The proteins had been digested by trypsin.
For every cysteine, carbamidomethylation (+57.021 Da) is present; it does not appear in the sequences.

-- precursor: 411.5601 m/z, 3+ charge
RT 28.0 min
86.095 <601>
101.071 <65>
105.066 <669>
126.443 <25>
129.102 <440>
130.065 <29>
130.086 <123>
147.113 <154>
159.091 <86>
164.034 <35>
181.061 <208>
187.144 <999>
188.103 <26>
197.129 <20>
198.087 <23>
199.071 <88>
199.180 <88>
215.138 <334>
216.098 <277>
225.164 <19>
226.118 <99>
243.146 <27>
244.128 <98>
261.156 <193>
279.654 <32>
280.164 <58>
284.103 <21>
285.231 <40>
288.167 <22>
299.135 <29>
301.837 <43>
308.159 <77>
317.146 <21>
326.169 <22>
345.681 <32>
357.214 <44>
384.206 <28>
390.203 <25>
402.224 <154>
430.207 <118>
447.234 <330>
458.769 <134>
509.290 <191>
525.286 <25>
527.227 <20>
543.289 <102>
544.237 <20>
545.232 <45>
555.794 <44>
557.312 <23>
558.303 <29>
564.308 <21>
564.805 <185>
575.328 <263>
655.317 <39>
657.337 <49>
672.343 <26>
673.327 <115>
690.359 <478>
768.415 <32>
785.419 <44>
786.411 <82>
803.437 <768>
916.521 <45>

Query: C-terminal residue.
Lysine, symbol K.

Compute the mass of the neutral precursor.
(m/z − 1.00728) × 3 = 1231.658 Da.

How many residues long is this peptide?
It has 10 residues.

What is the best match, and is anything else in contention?
SQTLLDKWNK, 99%

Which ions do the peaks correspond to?
187.14 is TL-CO internal | 803.44 is y6 | 86.10 is immonium L/I | 690.36 is y5 | 129.10 is y1-H2O | 215.14 is TL internal | 447.23 is y3 | 216.10 is b2 | 575.33 is y4 | 261.16 is y2 | 509.29 is y8^2 | 564.81 is y9-NH3^2 | 147.11 is y1 | 402.22 is y6^2 | 458.77 is y7^2 | 130.09 is y1-NH3 | 430.21 is y3-NH3 | 673.33 is y5-NH3 | 543.29 is LDKW internal | 244.13 is y2-NH3 | 199.07 is b2-NH3 | 159.09 is immonium W | 786.41 is y6-NH3 | 101.07 is immonium Q | 916.52 is y7 | 785.42 is y6-H2O | 357.21 is LDK internal | 768.42 is b7-H2O | 345.68 is y5^2 | 279.65 is y4-NH3^2 | 558.30 is y4-NH3 | 299.14 is b3-H2O | 243.15 is y2-H2O | 188.10 is a2 | 672.34 is y5-H2O | 198.09 is b2-H2O | 288.17 is y4^2 | 564.31 is y9-H2O^2 | 317.15 is b3 | 197.13 is TL-H2O internal

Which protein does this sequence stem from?
PWWP domain-containing protein (SMACR_04341, A0A8S9A1I4), residues 517 to 526.

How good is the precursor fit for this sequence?
That is an error of +1.9 ppm, since the calculated m/z is 411.5593.